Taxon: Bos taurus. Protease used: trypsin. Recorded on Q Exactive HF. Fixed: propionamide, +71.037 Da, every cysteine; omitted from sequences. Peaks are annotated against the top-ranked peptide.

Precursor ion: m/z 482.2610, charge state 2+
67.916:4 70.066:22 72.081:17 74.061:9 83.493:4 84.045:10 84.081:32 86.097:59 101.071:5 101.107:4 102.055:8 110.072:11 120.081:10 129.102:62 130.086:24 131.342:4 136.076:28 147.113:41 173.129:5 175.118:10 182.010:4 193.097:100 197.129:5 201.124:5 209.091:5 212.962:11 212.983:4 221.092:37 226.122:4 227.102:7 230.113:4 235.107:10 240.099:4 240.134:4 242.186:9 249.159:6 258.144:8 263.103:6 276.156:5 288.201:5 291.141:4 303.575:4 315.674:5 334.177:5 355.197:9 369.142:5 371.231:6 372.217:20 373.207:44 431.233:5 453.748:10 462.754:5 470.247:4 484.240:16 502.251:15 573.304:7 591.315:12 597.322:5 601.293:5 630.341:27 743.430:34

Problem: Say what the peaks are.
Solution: y1 = 147.113, y2 = 276.156, y3 = 373.207, y4 = 502.251, y5 = 630.341, y5(2+) = 315.674, y6 = 743.430, y6(2+) = 372.217, y7(2+) = 453.748, b2 = 221.092, b3 = 334.177, b5 = 591.315, y1-H2O = 129.102, y1-NH3 = 130.086, y2-H2O = 258.144, y3-H2O = 355.197, y4-H2O = 484.240, b5-H2O = 573.304, a2 = 193.097, int EP-H2O = 209.091, int EP = 227.102, int LK = 242.186, int LKE = 371.231, imm(P) = 70.066, imm(E-H2O) = 84.045, imm(K-NH3) = 84.081, imm(L/I) = 86.097, imm(K) = 101.107, imm(E) = 102.055, imm(Y) = 136.076

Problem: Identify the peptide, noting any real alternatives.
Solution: GYLKEPEK - 0.99

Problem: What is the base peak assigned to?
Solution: The peak at m/z 193.097 comes from a2, that is, the first 2 residues (GY), charge 1+, minus CO.

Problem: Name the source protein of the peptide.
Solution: Long-chain-fatty-acid--CoA ligase (ACSL5, A0AAA9U1A1), residues 536 to 543.

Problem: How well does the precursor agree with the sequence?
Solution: Referenced to the computed m/z of 482.2609, the error is +0.2 ppm.